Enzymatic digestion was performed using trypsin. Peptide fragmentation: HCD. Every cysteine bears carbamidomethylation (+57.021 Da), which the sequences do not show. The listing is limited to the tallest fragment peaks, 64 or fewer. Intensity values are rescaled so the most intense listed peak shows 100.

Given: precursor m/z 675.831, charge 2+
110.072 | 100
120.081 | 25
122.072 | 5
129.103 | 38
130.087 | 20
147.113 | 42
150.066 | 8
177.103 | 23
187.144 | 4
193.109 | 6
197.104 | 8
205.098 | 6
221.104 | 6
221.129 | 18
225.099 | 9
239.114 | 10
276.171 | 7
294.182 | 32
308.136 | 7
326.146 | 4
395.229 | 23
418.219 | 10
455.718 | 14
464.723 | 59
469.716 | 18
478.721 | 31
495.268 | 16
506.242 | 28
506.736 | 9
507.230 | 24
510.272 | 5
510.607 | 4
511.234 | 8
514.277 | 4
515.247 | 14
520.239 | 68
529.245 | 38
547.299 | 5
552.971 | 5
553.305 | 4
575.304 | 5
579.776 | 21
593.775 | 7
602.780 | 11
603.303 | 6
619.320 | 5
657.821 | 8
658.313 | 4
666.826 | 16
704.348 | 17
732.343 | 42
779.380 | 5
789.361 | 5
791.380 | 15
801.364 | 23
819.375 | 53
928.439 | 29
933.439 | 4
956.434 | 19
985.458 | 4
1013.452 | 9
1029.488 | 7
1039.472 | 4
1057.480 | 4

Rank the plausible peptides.
GFGRGGAESHTFK
Confidence: confident

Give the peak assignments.
ion	m/z
y1+	147.113
y2+	294.182
y3+	395.229
y5+	619.320
y9+	933.439
b2+	205.098
b4+	418.219
b7+	603.303
b8+	732.343
b9+	819.375
b10+	956.434
b10++	478.721
b11+	1057.480
b11++	529.245
b12++	602.780
y1-H2O+	129.103
y1-NH3+	130.087
y2-H2O+	276.171
y4-H2O+	514.277
b9-H2O+	801.364
b10-H2O++	469.716
b11-H2O+	1039.472
b11-H2O++	520.239
b12-H2O++	593.775
a2+	177.103
a7+	575.304
a8+	704.348
a9+	791.380
a10+	928.439
a11+	1029.488
parent-H2O++	666.826
internal SH-CO	197.104
internal HT-H2O	221.104
internal SH	225.099
internal HT	239.114
internal SHT-H2O	308.136
internal SHT	326.146
imm. H	110.072
imm. F	120.081

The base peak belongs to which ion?
Peak m/z 110.072 -> imm. H: the immonium ion of histidine.

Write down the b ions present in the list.
b2, b4, b7, b8, b9, b10, b11 and b12.